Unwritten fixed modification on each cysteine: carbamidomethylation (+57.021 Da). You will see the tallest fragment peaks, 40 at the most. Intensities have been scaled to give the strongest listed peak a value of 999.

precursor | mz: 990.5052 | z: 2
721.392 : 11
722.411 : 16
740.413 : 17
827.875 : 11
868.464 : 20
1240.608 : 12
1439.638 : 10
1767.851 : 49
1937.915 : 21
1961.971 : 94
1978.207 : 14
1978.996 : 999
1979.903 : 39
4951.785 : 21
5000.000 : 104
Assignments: y6 = 721.392, b6-18 = 722.411, b6 = 740.413, y13^2 = 827.875, y7 = 868.464, y10 = 1240.608, y14 = 1767.851
Proposed peptide: IVLYNHEQDFGFTLQR (0.90)
Modifications: none | Theoretical neutral mass: 1978.9901 Da | Precursor error: +2.9 ppm | Cleavages seen: 5 of 15 | Measured neutral mass: 1978.996 Da | Order not fixed by the main ion series: I1-V2, Y4-H6, E7-D9, G11-R16

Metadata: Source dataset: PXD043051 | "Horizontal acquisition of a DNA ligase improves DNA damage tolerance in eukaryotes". Species sampled: Adineta vaga. Conditions of this sample: material: whole animal soluble protein extract. Protein digestion was performed with trypsin. Instrument used: timsTOF Pro.